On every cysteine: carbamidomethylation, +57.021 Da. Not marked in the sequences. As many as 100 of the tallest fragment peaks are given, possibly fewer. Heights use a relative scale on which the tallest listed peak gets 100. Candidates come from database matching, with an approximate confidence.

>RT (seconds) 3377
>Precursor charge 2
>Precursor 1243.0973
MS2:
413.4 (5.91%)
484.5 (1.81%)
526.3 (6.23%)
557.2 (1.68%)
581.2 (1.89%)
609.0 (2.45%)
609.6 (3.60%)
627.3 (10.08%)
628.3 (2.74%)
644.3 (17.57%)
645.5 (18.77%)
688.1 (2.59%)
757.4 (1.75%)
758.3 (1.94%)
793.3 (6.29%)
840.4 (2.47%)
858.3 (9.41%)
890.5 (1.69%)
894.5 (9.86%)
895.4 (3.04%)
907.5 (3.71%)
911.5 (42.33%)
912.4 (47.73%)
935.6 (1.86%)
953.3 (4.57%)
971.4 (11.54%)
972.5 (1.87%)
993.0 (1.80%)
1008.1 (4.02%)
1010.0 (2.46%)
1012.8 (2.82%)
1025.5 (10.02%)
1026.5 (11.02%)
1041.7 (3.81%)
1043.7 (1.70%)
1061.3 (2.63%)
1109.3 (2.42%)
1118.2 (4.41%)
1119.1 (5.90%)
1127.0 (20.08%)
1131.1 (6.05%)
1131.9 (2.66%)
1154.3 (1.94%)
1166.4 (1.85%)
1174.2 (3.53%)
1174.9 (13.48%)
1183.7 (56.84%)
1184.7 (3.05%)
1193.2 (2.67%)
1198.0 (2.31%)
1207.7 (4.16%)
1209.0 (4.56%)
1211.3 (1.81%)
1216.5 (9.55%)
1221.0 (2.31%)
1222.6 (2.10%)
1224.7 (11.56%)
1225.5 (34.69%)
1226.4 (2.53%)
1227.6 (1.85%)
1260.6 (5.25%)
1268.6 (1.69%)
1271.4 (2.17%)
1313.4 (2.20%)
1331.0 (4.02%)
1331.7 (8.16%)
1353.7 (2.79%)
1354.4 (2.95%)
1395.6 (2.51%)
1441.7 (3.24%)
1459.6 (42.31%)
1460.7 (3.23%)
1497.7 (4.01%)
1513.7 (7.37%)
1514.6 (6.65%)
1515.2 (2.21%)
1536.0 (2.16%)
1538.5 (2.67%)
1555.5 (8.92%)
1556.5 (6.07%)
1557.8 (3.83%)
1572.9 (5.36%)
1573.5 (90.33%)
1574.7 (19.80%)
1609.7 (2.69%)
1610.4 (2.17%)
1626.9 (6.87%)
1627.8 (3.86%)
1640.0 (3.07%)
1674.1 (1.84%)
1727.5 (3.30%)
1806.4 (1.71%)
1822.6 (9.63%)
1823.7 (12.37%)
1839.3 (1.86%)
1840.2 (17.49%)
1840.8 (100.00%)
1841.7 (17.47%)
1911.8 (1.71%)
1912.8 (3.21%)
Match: LSGEDADGLLCEAQNPGLPSEVIT, fairly confident
Molecular formula: C104H169N27O41S; Theoretical neutral mass: 2484.1690 Da; Precursor mass error: +4.4 ppm; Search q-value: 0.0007; Order not shown by the fragments: L1-A6, G8-L9, C11-E12, P16-G17, P19-T24
Assignments: y6 (645.5), y9 (912.4), y10 (1026.5), y12 (1225.5), y18 (1912.8), b7 (688.1), b9 (858.3), b10 (971.4), b12 (1260.6), b13 (1331.7), b14 (1459.6), b15 (1573.5), b17 (1727.5), b18 (1840.8), y6-H2O (627.3), y9-H2O (894.5), y12-H2O (1207.7), y14-NH3 (1497.7), y15-H2O (1609.7), b9-H2O (840.4), b10-H2O (953.3), b14-H2O (1441.7), b15-H2O (1555.5), b18-H2O (1822.6), b18-NH3 (1823.7), y6-H2O isotope (628.3), y9-H2O isotope (895.4), b10 isotope (972.5), y12 isotope (1226.4), b14 isotope (1460.7), b15 isotope (1574.7), b18 isotope (1841.7)

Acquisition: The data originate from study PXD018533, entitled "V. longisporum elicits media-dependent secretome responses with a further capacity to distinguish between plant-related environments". In terms of species, the sample is from Verticillium longisporum. Sample conditions: strain: Vl43; material: culture supernatant (exoproteome); medium: simulated xylem medium; time: 4 days in test medium after 4 days pre-culture. Digestion of the proteins employed trypsin. How were the spectra acquired? On LTQ Orbitrap Velos, using CID. The fragment scans are low resolution (about ±0.5 m/z).